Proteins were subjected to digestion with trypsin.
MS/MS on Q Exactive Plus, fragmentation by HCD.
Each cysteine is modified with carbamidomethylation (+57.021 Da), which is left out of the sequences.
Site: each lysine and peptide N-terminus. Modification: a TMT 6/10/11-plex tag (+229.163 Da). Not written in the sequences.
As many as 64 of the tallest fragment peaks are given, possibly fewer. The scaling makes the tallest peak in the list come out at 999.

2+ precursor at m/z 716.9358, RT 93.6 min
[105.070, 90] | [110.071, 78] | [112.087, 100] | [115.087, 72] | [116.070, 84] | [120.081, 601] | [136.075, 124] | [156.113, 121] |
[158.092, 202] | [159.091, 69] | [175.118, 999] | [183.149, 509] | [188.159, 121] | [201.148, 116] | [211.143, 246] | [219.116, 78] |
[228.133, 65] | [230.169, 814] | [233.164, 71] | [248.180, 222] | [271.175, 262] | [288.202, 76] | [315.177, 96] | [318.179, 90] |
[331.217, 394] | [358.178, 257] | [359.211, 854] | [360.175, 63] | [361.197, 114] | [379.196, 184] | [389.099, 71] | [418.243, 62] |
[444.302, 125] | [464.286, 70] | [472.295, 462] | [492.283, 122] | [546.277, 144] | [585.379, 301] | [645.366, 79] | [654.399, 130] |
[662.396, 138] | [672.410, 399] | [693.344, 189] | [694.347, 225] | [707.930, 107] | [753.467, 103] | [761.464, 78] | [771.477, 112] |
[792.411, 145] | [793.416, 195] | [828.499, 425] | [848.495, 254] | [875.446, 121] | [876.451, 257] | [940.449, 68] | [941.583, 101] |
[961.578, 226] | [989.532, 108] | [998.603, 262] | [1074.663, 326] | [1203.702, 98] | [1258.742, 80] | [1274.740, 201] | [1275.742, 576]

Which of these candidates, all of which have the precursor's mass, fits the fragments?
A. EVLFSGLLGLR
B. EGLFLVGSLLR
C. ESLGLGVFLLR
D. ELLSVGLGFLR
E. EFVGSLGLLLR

D, sequence ELLSVGLGFLR. In terms of matched b and y ions, the counts are 5 for A, 5 for B, 5 for C, 15 for D and 5 for E.

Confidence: near certain
Ion assignments:
immonium R-17	112.087
immonium F	120.081
y1-17	158.092
y1	175.118
internal GLG	228.133
tag ion	230.169
y2-17	271.175
y2	288.202
internal LGF	318.179
a1	331.217
b1	359.211
y3-17	418.243
a2	444.302
b2	472.295
b3	585.379
y6-17	645.366
b4-18	654.399
y6	662.396
b4	672.410
precursor-18(2+)	707.930
b5-18	753.467
y7	761.464
b5	771.477
b6	828.499
y8	848.495
b7	941.583
y9	961.578
b8	998.603
y10	1074.663